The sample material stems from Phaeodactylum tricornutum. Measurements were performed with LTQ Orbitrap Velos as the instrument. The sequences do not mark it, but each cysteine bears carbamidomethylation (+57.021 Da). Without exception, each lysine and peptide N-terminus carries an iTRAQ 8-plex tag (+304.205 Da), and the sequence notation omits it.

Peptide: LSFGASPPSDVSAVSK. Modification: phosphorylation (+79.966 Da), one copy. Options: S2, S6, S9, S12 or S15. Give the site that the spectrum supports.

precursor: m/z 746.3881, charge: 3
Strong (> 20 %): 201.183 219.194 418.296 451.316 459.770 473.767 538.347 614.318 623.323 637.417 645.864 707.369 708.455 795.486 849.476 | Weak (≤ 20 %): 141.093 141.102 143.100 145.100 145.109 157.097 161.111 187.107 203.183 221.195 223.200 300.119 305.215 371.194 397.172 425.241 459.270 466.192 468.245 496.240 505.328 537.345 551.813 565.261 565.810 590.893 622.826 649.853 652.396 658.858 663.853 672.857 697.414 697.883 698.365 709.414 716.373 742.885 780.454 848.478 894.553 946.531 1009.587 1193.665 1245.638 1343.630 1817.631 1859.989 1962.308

With the modification at S6, the peptide reads LSFGAS[Phospho]PPSDVSAVSK. Evidence: y10++ at 645.864 and y9+ at 1193.665. Fits S6. Does not fit S9. Ion(s) b2+ at 505.328, b3+ at 652.396 and b4+ at 709.414: match for S6, no match for S2. Putting the modification on S6 matches y10++ at 645.864, y5+ at 795.486 and y6+ at 894.553; putting it on S12 does not.

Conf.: 99%
Matched peaks: y1+ = 451.316; y2+ = 538.347; y3+ = 637.417; y4+ = 708.455; y5+ = 795.486; y6+ = 894.553; y7+ = 1009.587; y9+ = 1193.665; y10++ = 645.864; b1+ = 418.296; b2+ = 505.328; b3+ = 652.396; b4+ = 709.414; b5+ = 780.454; b6-H3PO4+ = 849.476; b7-H3PO4+ = 946.531; b10-H3PO4+ = 1245.638; internal VS = 187.107; internal PSD = 300.119; internal PPSD = 397.172; internal PPSDV = 496.240; intact tag = 305.215